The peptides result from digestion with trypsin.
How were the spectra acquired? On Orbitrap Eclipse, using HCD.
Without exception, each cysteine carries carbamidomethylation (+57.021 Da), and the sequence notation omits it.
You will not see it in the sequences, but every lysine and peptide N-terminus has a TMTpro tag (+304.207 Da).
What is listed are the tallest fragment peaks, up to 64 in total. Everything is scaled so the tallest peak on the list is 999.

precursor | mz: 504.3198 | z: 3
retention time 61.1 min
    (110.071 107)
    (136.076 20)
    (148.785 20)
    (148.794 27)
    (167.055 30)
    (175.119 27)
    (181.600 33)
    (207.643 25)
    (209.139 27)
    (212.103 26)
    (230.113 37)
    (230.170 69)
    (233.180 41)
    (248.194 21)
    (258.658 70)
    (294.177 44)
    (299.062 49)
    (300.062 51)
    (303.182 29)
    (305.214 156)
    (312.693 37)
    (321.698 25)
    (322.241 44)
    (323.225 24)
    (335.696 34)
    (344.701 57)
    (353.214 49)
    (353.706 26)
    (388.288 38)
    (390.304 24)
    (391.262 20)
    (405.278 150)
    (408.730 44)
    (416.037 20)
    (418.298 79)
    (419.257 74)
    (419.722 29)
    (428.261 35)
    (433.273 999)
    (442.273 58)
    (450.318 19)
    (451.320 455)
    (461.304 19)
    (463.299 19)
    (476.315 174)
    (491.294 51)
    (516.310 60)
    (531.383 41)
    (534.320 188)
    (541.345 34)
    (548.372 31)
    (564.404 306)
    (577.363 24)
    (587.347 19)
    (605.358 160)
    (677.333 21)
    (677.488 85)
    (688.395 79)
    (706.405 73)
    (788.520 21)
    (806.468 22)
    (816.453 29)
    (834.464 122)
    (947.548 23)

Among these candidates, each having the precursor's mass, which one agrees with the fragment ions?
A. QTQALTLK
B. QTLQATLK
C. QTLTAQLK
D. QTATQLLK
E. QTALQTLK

The answer is D, QTATQLLK.

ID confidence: almost certain
Explained peaks:
212.103	int(TQ-H2O)
230.113	int(TQ)
305.214	cleaved tag
405.278	a1
433.273	b1
451.320	y1
516.310	b2-H2O
534.320	b2
564.404	y2
577.363	a3
587.347	b3-H2O
605.358	b3
677.488	y3
688.395	b4-H2O
706.405	b4
788.520	y4-NH3
806.468	a5
816.453	b5-H2O
834.464	b5
947.548	b6